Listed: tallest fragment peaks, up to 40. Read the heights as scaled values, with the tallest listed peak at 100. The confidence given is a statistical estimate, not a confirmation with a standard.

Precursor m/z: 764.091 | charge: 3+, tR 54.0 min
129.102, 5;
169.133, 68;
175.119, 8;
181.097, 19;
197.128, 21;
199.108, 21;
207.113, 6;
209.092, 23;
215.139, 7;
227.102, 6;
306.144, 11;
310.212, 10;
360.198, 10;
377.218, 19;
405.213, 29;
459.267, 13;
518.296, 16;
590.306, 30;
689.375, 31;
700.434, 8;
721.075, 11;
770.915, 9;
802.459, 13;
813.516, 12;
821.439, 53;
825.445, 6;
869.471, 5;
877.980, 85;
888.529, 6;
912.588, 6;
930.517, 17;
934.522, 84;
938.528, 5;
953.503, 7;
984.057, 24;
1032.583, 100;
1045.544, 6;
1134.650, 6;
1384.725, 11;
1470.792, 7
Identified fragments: 175.119 -> y1; 360.198 -> y3; 459.267 -> y4; 590.306 -> y5; 689.375 -> y6; 802.459 -> y7; 930.517 -> y8; 1045.544 -> y9; 1384.725 -> y12; 770.915 -> y13++; 821.439 -> y14++; 877.980 -> y15++; 934.522 -> y16++; 984.057 -> y17++; 1032.583 -> y18++; 721.075 -> y19+++; 227.102 -> b2; 869.471 -> y15-NH3++; 209.092 -> b2-H2O; 306.144 -> b3-H2O; 405.213 -> b4-H2O; 518.296 -> b5-H2O; 888.529 -> b8-H2O; 1470.792 -> b13-H2O; 199.108 -> a2; 169.133 -> internal PV-CO; 197.128 -> internal PV; 215.139 -> internal IT; 310.212 -> internal PVL
ID: EPPVLITRPLEDQLVMVGQR
Estimated probability: 99%
PTMs: none | Monoisotopic mass: 2289.2515 Da | Intensity explained: 88% | Bonds covered: 16 of 19

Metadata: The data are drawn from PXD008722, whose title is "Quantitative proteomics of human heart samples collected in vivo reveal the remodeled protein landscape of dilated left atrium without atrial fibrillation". The origin of the sample is Homo sapiens. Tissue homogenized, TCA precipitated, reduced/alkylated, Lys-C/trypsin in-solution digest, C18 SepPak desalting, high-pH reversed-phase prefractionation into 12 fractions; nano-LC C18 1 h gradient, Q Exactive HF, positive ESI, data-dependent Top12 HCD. Sample details: material: right atrium biopsy; clinical group: mitral valve regurgitation; fraction: 4. The protease used was trypsin. Fragmentation type: HCD.